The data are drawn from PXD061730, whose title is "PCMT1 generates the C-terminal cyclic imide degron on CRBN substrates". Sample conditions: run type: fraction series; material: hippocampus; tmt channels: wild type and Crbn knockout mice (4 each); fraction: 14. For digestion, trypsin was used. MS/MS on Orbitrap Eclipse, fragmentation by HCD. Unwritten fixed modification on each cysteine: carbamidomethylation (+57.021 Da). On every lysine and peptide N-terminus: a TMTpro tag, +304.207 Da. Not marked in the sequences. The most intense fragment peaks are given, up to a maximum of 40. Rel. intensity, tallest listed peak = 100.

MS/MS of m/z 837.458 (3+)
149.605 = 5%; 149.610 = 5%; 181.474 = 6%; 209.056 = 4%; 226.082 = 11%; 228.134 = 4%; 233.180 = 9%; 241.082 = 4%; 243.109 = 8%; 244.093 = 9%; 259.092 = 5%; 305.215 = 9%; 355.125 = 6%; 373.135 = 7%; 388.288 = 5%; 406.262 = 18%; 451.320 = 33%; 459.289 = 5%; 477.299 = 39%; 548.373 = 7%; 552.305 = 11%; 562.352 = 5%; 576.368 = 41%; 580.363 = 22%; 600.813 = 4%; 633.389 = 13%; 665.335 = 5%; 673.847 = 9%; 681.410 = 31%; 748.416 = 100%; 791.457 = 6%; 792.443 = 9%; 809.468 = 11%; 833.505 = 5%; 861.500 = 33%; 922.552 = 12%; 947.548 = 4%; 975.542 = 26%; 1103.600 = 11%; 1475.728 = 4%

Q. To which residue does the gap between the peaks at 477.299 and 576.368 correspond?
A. It works out to 99.069, which fits valine (V) (residue mass 99.068).

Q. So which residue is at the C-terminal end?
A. Lysine (K).

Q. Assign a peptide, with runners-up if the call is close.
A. TAVGDLNQNEEILQTEK
Confidence: 0.99

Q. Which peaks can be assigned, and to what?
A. {"internal NE-H2O": 226.082, "internal LN": 228.134, "internal EE-H2O": 241.082, "internal NQ": 243.109, "internal NE": 244.093, "internal EE": 259.092, "whole tag": 305.215, "internal NEE-H2O": 355.125, "internal NEE": 373.135, "b1": 406.262, "y1": 451.320, "b2-H2O": 459.289, "b2": 477.299, "a3": 548.373, "y2-H2O": 562.352, "b3": 576.368, "y2": 580.363, "b4": 633.389, "y3": 681.410, "b5": 748.416, "y4-H2O": 791.457, "y4-NH3": 792.443, "y4": 809.468, "a6": 833.505, "b6": 861.500, "y5": 922.552, "a7": 947.548, "b7": 975.542, "b8": 1103.600, "b11": 1475.728}

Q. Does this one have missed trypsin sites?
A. It has none.

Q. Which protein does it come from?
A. Glutamate receptor ionotropic, delta-2 (GRID2, O43424, Homo sapiens), residues 46 to 62; number of other genes with the same peptide: 1.